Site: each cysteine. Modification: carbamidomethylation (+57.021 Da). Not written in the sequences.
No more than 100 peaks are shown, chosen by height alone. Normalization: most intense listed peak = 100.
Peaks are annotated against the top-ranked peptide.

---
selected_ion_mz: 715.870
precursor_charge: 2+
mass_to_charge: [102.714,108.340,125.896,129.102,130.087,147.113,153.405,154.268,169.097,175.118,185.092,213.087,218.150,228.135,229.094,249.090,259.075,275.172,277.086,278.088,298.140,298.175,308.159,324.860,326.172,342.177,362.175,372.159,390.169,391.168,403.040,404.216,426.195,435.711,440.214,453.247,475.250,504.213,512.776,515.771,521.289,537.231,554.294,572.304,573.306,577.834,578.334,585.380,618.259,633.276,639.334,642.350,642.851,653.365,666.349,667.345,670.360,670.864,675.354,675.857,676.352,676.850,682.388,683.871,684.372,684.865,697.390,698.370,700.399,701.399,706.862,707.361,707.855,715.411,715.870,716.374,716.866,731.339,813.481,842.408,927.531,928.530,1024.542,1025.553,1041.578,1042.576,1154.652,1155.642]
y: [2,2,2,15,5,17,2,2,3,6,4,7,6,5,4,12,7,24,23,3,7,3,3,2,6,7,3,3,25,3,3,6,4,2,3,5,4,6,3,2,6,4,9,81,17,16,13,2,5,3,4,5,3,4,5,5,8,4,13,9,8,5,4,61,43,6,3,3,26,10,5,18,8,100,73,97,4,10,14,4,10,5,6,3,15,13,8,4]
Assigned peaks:
- 129.102: y1-H2O
- 130.087: y1-NH3
- 147.113: y1
- 169.097: int PA
- 213.087: b2-CH4SO
- 218.150: y2
- 228.135: int LN
- 229.094: int NN
- 249.090: a2
- 259.075: b2-H2O
- 275.172: y3
- 277.086: b2
- 278.088: b2 isotope
- 298.140: int PAE
- 326.172: b3-CH4SO
- 342.177: int LNN
- 362.175: a3
- 372.159: b3-H2O
- 390.169: b3
- 404.216: y4
- 440.214: b4-CH4SO
- 475.250: y5
- 504.213: b4
- 512.776: y10-NH3 2+
- 521.289: y10 2+
- 554.294: y6-H2O
- 572.304: y6
- 573.306: y6 isotope
- 577.834: y11 2+
- 578.334: y11 2+ isotope
- 618.259: b5
- 642.350: y12 2+
- 642.851: y12 2+ isotope
- 667.345: b6-CH4SO
- 682.388: y7-H2O
- 683.871: precursor-CH4SO 2+
- 684.372: precursor-CH4SO 2+ isotope
- 700.399: y7
- 701.399: y7 isotope
- 706.862: precursor-H2O 2+
- 707.361: precursor-NH3 2+
- 715.870: precursor 2+
- 716.374: precursor 2+ isotope
- 731.339: b6
- 813.481: y8
- 842.408: b7-NH3
- 927.531: y9
- 928.530: y9 isotope
- 1024.542: y10-NH3
- 1025.553: y10-NH3 isotope
- 1041.578: y10
- 1042.576: y10 isotope
- 1154.652: y11
Peptide: M[+15.9949]ELNNLKPAEGAK 0.99
Mods: oxidation on M1
Intensity explained: 76%
Bonds covered: 12 of 12

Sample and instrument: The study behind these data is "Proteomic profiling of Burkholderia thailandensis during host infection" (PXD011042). The study's record names Homo sapiens and Burkholderia thailandensis. Click reaction with biotin-alkyne and streptavidin enrichment; short SDS-PAGE lane cut into 10 bands, in-gel trypsin digestion; nanoLC C18 coupled to Q Exactive, data-dependent top-15, label-free spectral counting. Sample details: extract: total lysate (input); fraction: gel band 9. Digest: trypsin. Instrument used: Q Exactive.